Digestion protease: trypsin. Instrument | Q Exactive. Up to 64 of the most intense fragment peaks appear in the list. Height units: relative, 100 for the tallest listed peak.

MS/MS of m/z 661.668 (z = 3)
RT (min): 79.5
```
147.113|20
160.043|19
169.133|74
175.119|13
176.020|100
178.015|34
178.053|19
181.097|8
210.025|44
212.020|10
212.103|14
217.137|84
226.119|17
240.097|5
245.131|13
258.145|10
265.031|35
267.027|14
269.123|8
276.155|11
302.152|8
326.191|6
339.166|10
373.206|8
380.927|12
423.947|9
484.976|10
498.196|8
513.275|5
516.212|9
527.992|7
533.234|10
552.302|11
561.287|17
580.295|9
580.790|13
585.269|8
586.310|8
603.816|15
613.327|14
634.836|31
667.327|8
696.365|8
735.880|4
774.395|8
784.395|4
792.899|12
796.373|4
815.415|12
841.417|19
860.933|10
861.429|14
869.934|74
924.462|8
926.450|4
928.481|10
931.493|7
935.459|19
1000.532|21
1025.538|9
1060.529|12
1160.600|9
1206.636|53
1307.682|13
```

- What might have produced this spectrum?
  IMGPNYTPGKKEDLYEK
Posterior probability: 99%

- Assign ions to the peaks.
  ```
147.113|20 [y1]
160.043|19 [unknown]
169.133|74 [unknown]
175.119|13 [unknown]
176.020|100 [unknown]
178.015|34 [unknown]
178.053|19 [unknown]
181.097|8 [unknown]
210.025|44 [unknown]
212.020|10 [unknown]
212.103|14 [unknown]
217.137|84 [a2]
226.119|17 [unknown]
240.097|5 [unknown]
245.131|13 [b2]
258.145|10 [y2-18]
265.031|35 [unknown]
267.027|14 [unknown]
269.123|8 [internal GPN]
276.155|11 [y2]
302.152|8 [b3]
326.191|6 [unknown]
339.166|10 [unknown]
373.206|8 [unknown]
380.927|12 [unknown]
423.947|9 [unknown]
484.976|10 [unknown]
498.196|8 [unknown]
513.275|5 [unknown]
516.212|9 [unknown]
527.992|7 [unknown]
533.234|10 [unknown]
552.302|11 [y4]
561.287|17 [y14^3+]
580.295|9 [y15^3+]
580.790|13 [unknown]
585.269|8 [unknown]
586.310|8 [unknown]
603.816|15 [y10^2+]
613.327|14 [unknown]
634.836|31 [unknown]
667.327|8 [y5]
696.365|8 [unknown]
735.880|4 [y12^2+]
774.395|8 [unknown]
784.395|4 [unknown]
792.899|12 [y13^2+]
796.373|4 [y6]
815.415|12 [unknown]
841.417|19 [y14^2+]
860.933|10 [y15-18^2+]
861.429|14 [y15-17^2+]
869.934|74 [y15^2+]
924.462|8 [y7]
926.450|4 [y16-18^2+]
928.481|10 [unknown]
931.493|7 [unknown]
935.459|19 [y16^2+]
1000.532|21 [unknown]
1025.538|9 [unknown]
1060.529|12 [unknown]
1160.600|9 [unknown]
1206.636|53 [y10]
1307.682|13 [y11]
```